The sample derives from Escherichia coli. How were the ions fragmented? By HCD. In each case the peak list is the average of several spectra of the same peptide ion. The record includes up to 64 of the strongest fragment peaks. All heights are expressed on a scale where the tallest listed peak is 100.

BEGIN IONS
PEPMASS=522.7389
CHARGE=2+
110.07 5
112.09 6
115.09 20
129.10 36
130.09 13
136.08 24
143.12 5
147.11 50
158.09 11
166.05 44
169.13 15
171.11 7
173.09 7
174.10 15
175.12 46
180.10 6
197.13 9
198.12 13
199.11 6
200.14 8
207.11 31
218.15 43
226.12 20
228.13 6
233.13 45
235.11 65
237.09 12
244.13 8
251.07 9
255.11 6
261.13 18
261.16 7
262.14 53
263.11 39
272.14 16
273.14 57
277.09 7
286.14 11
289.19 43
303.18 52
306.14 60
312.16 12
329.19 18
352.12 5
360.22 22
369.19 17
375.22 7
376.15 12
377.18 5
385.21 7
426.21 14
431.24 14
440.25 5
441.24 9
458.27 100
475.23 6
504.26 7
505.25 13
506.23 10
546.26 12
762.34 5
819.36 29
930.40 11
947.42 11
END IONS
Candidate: PQGSEAGDQR
Conf.: 0.99
Chemical formula: C40H65N15O18 | Calculated mass: 1043.4632 Da | Intensity explained: 17% | Bond coverage: 7 of 9 | Taxon: Escherichia coli
What each peak is:
| m/z | ion |
|---|---|
| 303.18 | y2 |
| 175.12 | y1 |
| 819.36 | y8 |
| 226.12 | b2 |
| 198.12 | a2 |
| 546.26 | y5 |
| 947.42 | y9 |
| 930.40 | y9-NH3 |
| 158.09 | y1-NH3 |
| 475.23 | y4 |
| 112.09 | immonium R-NH3 |
| 762.34 | y7 |